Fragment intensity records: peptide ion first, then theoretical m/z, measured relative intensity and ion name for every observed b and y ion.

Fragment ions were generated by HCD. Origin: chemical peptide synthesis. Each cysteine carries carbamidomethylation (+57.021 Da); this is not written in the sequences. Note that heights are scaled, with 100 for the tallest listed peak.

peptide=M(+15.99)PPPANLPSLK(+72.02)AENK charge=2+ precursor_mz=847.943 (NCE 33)
147.113(15) "y1", 245.095(13) "b2", 261.156(29) "y2", 342.148(12) "b3", 390.198(8) "y3",
461.235(18) "y4", 624.281(3) "b6", 661.352(9) "y5", 677.372(6) "y12^2", 725.899(100) "y13^2",
737.365(5) "b7", 774.425(27) "y14^2", 774.436(27) "y6", 861.468(4) "y7", 958.520(67) "y8",
1034.534(4) "b10", 1071.604(14) "y9", 1185.647(13) "y10", 1256.684(8) "y11", 1305.687(7) "b12",
1353.737(31) "y12", 1450.790(60) "y13"

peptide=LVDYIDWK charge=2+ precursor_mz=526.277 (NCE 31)
147.113(29) "y1", 213.160(33) "b2", 328.187(21) "b3", 333.192(100) "y2", 448.219(32) "y3",
561.303(12) "y4", 719.361(5) "b6", 724.366(23) "y5", 839.393(90) "y6", 938.462(27) "y7"

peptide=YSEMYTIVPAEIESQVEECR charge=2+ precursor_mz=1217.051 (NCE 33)
175.119(11) "y1", 335.150(6) "y2", 380.145(11) "b3", 907.394(6) "y7", 1036.436(5) "y8",
1446.653(100) "y12", 1545.721(29) "y13", 1658.805(8) "y14", 1759.853(14) "y15"

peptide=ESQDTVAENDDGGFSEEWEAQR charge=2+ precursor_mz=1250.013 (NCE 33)
175.119(38) "y1", 217.082(12) "b2", 303.178(25) "y2", 345.140(14) "b3", 374.215(47) "y3",
503.257(41) "y4", 689.337(46) "y5", 818.379(36) "y6", 947.422(26) "y7", 1034.454(64) "y8",
1181.522(21) "y9", 1238.544(22) "y10", 1295.565(100) "y11", 1410.592(49) "y12", 1525.619(27) "y13",
1639.662(56) "y14", 1768.704(40) "y15", 1839.742(46) "y16"